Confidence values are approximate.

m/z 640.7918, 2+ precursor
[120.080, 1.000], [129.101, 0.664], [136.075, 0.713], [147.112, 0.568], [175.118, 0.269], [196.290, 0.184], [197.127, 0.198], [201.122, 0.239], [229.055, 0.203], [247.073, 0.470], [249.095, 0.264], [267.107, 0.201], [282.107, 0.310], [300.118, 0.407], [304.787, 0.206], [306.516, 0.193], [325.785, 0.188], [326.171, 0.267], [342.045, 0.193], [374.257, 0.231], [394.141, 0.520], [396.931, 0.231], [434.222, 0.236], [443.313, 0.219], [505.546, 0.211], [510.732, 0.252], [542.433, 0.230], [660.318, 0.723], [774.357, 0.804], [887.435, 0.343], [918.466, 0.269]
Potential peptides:
- MDFINPESAEK, 0.99
Modifications: none
Formula: C55H85N13O20S
Calculated mass: 1279.5755 Da
Error: -5.0 ppm
Share of listed intensity explained: 48%
Cleavages seen: 6 of 10
Protein: Nucleoid-associated protein (Fjoh_4924, A5FA46)
Location: 317-327
Stretches of unproven order: M1-D2, P6-E7, S8-E10
Marked peaks: y1 = 147.11; y4 = 434.22; y6 = 660.32; y7 = 774.36; y8 = 887.44; b2 = 247.07; b3 = 394.14; y1-H2O = 129.10; imm. F = 120.08

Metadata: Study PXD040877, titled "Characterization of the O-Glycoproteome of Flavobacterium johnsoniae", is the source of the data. The sample derives from Flavobacterium johnsoniae UW101. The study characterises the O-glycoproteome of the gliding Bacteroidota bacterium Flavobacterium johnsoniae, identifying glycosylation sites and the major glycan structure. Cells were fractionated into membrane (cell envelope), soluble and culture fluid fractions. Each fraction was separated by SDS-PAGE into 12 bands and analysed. Conditions of this sample: strain: UW101; material: soluble fraction; extract: SDS-PAGE gel bands, trypsin digest. Enzyme: trypsin. Instrument for these spectra: Orbitrap Fusion Lumos.